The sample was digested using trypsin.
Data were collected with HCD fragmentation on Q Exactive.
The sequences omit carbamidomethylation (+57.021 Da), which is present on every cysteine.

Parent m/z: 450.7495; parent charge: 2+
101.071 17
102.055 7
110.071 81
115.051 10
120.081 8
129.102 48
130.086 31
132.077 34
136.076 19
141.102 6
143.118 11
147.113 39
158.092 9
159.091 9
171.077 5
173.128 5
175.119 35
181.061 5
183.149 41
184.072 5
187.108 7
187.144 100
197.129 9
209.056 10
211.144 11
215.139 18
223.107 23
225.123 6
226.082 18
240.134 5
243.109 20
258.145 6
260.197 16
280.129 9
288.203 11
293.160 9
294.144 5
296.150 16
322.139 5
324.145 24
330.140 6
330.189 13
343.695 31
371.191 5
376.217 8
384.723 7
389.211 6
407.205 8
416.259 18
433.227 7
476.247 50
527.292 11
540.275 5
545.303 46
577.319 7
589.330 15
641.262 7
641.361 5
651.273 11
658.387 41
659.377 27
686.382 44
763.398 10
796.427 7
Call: NQIEQIR (prob. 99%)
Mods: none | Calculated monoisotopic mass: 899.4825 Da | Mass error: +2.2 ppm | Intensity explained: 21% | Bond coverage: 5 of 6 | Residues whose order the peaks leave open: N1-Q2
Ion assignments:
101.071 17 Imm-Q
102.055 7 Imm-E
110.071 81 unassigned
115.051 10 unassigned
120.081 8 unassigned
129.102 48 unassigned
130.086 31 unassigned
132.077 34 unassigned
136.076 19 unassigned
141.102 6 unassigned
143.118 11 unassigned
147.113 39 unassigned
158.092 9 y1-NH3
159.091 9 unassigned
171.077 5 unassigned
173.128 5 unassigned
175.119 35 y1
181.061 5 unassigned
183.149 41 unassigned
184.072 5 unassigned
187.108 7 unassigned
187.144 100 unassigned
197.129 9 unassigned
209.056 10 unassigned
211.144 11 unassigned
215.139 18 unassigned
223.107 23 unassigned
225.123 6 unassigned
226.082 18 b2-NH3
240.134 5 unassigned
243.109 20 b2
258.145 6 unassigned
260.197 16 unassigned
280.129 9 unassigned
288.203 11 y2
293.160 9 unassigned
294.144 5 unassigned
296.150 16 unassigned
322.139 5 unassigned
324.145 24 unassigned
330.140 6 unassigned
330.189 13 unassigned
343.695 31 unassigned
371.191 5 unassigned
376.217 8 unassigned
384.723 7 y6-H2O++
389.211 6 unassigned
407.205 8 unassigned
416.259 18 y3
433.227 7 unassigned
476.247 50 unassigned
527.292 11 y4-H2O
540.275 5 unassigned
545.303 46 y4
577.319 7 unassigned
589.330 15 unassigned
641.262 7 unassigned
641.361 5 y5-NH3
651.273 11 unassigned
658.387 41 y5
659.377 27 unassigned
686.382 44 unassigned
763.398 10 unassigned
796.427 7 unassigned